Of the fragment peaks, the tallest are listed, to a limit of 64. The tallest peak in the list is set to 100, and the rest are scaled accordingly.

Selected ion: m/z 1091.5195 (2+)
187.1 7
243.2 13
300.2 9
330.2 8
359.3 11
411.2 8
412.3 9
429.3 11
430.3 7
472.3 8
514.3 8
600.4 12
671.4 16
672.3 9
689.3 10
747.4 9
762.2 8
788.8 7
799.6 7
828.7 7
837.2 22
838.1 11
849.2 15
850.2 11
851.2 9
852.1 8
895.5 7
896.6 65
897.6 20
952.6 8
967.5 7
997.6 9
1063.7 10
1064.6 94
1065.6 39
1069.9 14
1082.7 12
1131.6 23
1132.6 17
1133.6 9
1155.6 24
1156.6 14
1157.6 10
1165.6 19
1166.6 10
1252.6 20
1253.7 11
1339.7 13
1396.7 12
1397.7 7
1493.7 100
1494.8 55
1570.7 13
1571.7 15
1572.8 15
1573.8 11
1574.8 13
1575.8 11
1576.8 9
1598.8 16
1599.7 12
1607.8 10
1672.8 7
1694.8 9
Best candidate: ASSGGQSNPGSSTPAPGAAQLSSR[Label:13C(6)15N(4)]
Match confidence: near certain, 99%
PTMs: a heavy SILAC label on R24
Molecular formula: C80[13C]6H142N26[15N]4O36
Monoisotopic mass: 2181.0286 Da
Source protein: Nostrin (NOSTRIN, Q8IVI9)
Residues: 418-441
Fragment ions:
mz,ion
359.3,y3
472.3,y4
600.4,y5
671.4,y6
799.6,y8
896.6,y9
967.5,y10
1064.6,y11
1165.6,y12
1252.6,y13
1339.7,y14
1396.7,y15
1493.7,y16
747.4,y16++
1607.8,y17
1694.8,y18
689.3,b8
1082.7,precursor-H2O++
897.6,y9 iso1
1065.6,y11 iso1
1166.6,y12 iso1
1253.7,y13 iso1
1397.7,y15 iso1
1494.8,y16 iso1

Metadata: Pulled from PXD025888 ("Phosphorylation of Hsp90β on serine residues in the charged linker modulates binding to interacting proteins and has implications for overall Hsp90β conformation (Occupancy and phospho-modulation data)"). The origin of the sample is Homo sapiens. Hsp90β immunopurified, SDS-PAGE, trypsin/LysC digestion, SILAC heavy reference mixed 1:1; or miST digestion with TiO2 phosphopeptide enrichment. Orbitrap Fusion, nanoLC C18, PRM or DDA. The mass spectrometer used for acquisition was Orbitrap Fusion. The fragment scans are low resolution (about ±0.5 m/z).